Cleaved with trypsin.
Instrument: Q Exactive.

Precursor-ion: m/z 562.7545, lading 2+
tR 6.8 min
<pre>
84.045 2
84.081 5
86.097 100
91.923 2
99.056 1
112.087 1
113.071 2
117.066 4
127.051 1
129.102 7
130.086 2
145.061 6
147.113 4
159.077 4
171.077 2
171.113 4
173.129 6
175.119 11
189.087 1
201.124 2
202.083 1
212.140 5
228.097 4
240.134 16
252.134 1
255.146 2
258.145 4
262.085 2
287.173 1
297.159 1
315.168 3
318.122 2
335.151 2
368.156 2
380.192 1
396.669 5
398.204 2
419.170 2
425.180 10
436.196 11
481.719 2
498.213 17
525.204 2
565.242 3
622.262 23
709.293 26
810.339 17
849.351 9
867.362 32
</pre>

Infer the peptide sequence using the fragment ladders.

The neutral mass is 1123.494 Da for the 2+ precursor at m/z 562.7545.

y series | from C-terminus | start H2O + H+ (19.018):
y1 175.119: +156.101 = R
y2 335.151: +160.032 = C(+57.02)
y3 436.196: +101.045 = T
y4 565.242: +129.046 = E
y5 622.262: +57.020 = G
y6 709.293: +87.031 = S
y7 810.339: +101.046 = T
y8 867.362: +57.023 = G
Last y -> MH+ (whole peptide): 257.14 = a gap that fits E + K, or R + T (order open)

b series (read from the N-terminus; start 1.007, a proton):
b2 145.061: +144.054 = a gap that fits G + S (order open)
b3 258.145: +113.084 = L/I
b4 315.168: +57.023 = G

Putting the steps together: {144.054}LGTSGETC[+57.0215]R. This is not a full sequence. L is written for L/I.

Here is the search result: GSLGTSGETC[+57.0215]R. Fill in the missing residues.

144.054 = GS (calculated 144.053)
Total: 1123.493 Da calculated, 1123.494 Da from the precursor.

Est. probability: 99%
Identified fragments:
ion	m/z
immonium E-H2O	84.045
immonium L/I	86.097
immonium R-NH3	112.087
a2	117.066
b2-H2O	127.051
b2	145.061
internal-GT	159.077
internal-TS-H2O	171.077
internal-LG	171.113
internal-SL-CO	173.129
y1	175.119
internal-TS	189.087
internal-SL	201.124
b3-H2O	240.134
b3	258.145
internal-TC[+57.0215]	262.085
a4	287.173
b4-H2O	297.159
b4	315.168
y2-NH3	318.122
y2	335.151
y7-H2O(2+)	396.669
b5-H2O	398.204
y3-NH3	419.170
y8-H2O(2+)	425.180
y3	436.196
y9-H2O(2+)	481.719
y4	565.242
y5	622.262
y6	709.293
y7	810.339
y8-H2O	849.351
y8	867.362